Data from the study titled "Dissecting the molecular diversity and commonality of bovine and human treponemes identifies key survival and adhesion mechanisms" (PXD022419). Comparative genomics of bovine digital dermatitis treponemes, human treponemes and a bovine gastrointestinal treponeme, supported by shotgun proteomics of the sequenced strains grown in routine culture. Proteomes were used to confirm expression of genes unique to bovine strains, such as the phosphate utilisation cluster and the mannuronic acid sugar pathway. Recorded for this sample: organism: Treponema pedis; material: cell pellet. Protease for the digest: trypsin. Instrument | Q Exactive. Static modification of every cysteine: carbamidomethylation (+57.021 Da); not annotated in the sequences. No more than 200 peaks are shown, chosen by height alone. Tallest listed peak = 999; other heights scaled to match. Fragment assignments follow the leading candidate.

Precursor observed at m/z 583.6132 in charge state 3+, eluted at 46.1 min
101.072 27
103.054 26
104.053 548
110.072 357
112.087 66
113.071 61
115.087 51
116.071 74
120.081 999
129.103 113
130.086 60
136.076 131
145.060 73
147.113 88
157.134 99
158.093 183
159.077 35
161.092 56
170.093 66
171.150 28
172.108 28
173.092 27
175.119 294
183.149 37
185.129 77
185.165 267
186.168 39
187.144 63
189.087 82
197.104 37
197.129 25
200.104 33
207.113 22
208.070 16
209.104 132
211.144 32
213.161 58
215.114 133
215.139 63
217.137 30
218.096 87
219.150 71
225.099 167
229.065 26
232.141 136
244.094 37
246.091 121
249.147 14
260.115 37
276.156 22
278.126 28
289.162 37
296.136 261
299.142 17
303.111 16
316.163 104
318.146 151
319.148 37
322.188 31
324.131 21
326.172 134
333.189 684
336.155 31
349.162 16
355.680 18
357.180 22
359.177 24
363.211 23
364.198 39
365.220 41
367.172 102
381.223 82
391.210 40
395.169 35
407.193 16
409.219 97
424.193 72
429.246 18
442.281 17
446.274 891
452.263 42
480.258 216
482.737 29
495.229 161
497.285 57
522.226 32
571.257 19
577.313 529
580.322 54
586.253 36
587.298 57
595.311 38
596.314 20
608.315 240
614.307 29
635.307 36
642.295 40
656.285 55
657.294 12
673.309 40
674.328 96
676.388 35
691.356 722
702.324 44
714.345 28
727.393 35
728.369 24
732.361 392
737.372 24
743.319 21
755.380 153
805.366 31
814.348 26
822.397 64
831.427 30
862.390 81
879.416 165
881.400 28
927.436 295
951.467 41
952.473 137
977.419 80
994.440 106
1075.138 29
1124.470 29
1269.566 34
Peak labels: 120.081 immonium F | 446.274 y4 | 691.356 y6 | 333.189 y3 | 104.053 immonium M | 577.313 y5 | 110.072 immonium H | 927.436 b9 | 175.119 y1 | 296.136 internal ASH | 608.315 b6 | 480.258 b5 | 158.093 y1-NH3 | 225.099 internal SH | 879.416 y8 | 755.380 b7 | 232.141 y2 | 215.114 y2-NH3 | 209.104 internal HA | 246.091 internal MN | 994.440 y9 | 316.163 y3-NH3 | 367.172 internal ASHA | 157.134 a2 | 409.219 b4 | 674.328 y6-NH3 | 218.096 internal MN-CO | 381.223 a4 | 862.390 y8-NH3 | 977.419 y9-NH3 | 185.129 b2 | 424.193 internal SHAQ | 112.087 immonium R-NH3 | 822.397 y7 | 187.144 internal LT-CO | 215.139 internal LT | 580.322 a6 | 452.263 a5 | 391.210 b4-H2O | 289.162 y5++ | 197.104 internal SH-CO | 159.077 internal AS | 727.393 a7 | 1269.566 y11 | 200.104 internal AQ | 805.366 y7-NH3 | 1124.470 y10-NH3 | 172.108 internal AQ-CO | 278.126 internal ASH-H2O | 101.072 immonium Q | 197.129 internal LT-H2O | 737.372 b7-H2O | 359.177 internal NML | 571.257 y10++ | 429.246 y4-NH3 | 303.111 internal GMN
Best candidate: IASHAQFN(deam)GMNMLTGR
Confidence in the match: 99%
Modifications: deamidation on N8 | Molecular formula: C73H117N23O23S2 | Theoretical neutral mass: 1747.8134 Da | Error: +2.5 ppm | Matched intensity: 71% | Backbone bonds with an ion: 13 of 15 | Precursor neutral mass: 1747.818 Da | Residues whose order the peaks leave open: I1-A2, S3-H4